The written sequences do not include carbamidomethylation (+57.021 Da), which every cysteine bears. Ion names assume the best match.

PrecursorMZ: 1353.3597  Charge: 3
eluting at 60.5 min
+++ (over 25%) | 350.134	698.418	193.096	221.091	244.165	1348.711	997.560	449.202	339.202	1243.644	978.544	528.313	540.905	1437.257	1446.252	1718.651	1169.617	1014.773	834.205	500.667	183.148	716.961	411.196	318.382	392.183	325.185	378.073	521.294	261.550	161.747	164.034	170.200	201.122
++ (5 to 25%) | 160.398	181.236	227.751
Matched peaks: 244.165 is y2 +PK, 528.313 is y5 +GNL, 698.418 is y7 +GL, 997.560 is y10 +AID, 1169.617 is y12 +GD, 1243.644 is y24++, 1348.711 is y26++ +PI, 221.091 is b2 +GY, 350.134 is b3 +E, 449.202 is b4 +V, 193.096 is a2, 325.185 is int(NPI), 339.202 is int(PIQ), 392.183 is int(YEV)
Possible identities: {"GYEVVGTGNPIQM(ox)PIGPDVYGRLFNVVGDAIDGLGNLPK": "good"}
Formula: C182H285N47O56S; Monoisotopic mass: 4057.0619 Da; Explained intensity: 55%; Bonds covered: 10 of 38; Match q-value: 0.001; Source protein: ATP synthase subunit beta (atpD, A5FLS1); Organism: Flavobacterium johnsoniae; Precursor neutral mass: 4057.057 Da; Stretches of unproven order: G1-Y2, V5-M13, P14-I15, G16-V27, G28-D29, A30-D32, G33-L34, G35-L37, P38-K39

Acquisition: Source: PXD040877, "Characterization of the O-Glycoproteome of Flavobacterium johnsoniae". Sample organism: Flavobacterium johnsoniae UW101. Enzyme: trypsin. The mass spectrometer was Orbitrap Fusion Lumos.